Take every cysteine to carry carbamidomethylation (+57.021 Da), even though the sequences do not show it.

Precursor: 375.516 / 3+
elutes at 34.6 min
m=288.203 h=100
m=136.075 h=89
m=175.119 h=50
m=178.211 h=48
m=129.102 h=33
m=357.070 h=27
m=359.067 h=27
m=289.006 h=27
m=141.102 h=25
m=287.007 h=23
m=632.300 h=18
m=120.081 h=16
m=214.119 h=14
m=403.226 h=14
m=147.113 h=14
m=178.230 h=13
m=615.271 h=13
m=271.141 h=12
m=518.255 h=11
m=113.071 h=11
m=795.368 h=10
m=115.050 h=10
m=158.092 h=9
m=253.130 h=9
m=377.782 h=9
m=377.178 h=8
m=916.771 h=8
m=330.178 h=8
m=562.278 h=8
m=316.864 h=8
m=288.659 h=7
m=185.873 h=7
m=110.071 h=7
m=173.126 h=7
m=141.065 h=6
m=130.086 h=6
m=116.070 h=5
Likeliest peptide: SK[GG]YNDDIR, very high
Molecular formula: C46H73N15O18
Theoretical neutral mass: 1123.5258 Da
Matched intensity: 45%
Bond coverage: 6 of 7
Source protein: Mitochondrial fission 1 protein (FIS1, Q9Y3D6)
Residues: 45-52
Measured neutral mass: 1123.526 Da
Residues whose order the peaks leave open: S1-K2
Peak assignments: y2 at 288.20 | imm(Y) at 136.08 | y1 at 175.12 | y5 at 632.30 | y3 at 403.23 | y5-NH3 at 615.27 | y4 at 518.26 | y6 at 795.37 | y1-NH3 at 158.09 | b2 at 330.18

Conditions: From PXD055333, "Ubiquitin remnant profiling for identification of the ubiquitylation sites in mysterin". In terms of species, the sample is from Homo sapiens. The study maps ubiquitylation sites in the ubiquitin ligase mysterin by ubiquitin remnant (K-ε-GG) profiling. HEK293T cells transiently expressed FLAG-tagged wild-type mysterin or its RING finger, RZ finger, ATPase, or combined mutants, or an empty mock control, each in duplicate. The sample: strain: HEK293T; material: cells; genotype: mysterin RZ finger mutant (H4509A) overexpression; extract: K-ε-GG ubiquitin remnant peptide enrichment. Proteins were digested with trypsin. Tandem mass spectra were obtained on Orbitrap Fusion Lumos by means of HCD fragmentation.